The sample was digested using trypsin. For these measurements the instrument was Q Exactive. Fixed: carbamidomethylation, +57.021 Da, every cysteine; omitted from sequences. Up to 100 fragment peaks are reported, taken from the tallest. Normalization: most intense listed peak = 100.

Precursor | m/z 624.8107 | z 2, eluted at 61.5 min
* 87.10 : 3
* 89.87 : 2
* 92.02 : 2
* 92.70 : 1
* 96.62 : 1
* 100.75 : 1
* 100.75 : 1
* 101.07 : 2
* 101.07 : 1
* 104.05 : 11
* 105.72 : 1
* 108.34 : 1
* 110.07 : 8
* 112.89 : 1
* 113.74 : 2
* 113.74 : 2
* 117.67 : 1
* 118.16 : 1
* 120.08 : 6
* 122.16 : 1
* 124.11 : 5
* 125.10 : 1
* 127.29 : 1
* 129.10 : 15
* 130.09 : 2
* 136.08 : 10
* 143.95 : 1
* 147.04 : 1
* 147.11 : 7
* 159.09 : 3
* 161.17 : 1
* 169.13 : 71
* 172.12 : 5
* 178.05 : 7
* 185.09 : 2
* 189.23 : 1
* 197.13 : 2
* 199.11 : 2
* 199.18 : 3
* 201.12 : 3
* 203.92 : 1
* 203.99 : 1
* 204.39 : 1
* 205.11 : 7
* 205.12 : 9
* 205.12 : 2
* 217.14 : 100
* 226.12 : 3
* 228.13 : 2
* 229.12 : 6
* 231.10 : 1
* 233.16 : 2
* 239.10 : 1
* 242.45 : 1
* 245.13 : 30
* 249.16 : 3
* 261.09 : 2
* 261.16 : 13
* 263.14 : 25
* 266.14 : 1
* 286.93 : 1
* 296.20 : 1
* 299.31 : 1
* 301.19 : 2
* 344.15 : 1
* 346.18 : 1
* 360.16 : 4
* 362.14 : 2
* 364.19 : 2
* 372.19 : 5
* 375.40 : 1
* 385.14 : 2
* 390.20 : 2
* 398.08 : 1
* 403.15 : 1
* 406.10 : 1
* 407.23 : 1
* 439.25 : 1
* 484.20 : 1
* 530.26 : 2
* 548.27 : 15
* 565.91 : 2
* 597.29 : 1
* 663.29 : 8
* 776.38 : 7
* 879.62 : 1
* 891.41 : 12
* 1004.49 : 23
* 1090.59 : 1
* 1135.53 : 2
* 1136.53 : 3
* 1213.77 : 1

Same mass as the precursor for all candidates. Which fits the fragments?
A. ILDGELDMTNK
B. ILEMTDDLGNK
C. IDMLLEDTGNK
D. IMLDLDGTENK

IMLDLDGTENK (D).

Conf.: confident, 99%
Ions assigned: 217.14 a_2, 245.13 b_2, 1004.49 y_9, 548.27 y_5, 129.10 y_1-H2O, 261.16 y_2, 891.41 y_8, 104.05 Imm-M, 663.29 y_6, 776.38 y_7, 147.11 y_1, 229.12 internal LD, 372.19 y_3-H2O, 360.16 internal MLD, 201.12 internal LD-CO, 1136.53 y_10 isotope, 1135.53 y_10, 130.09 y_1-NH3, 530.26 y_5-H2O, 390.20 y_3, 231.10 internal TE, 403.15 internal DGTE, 344.15 internal DLD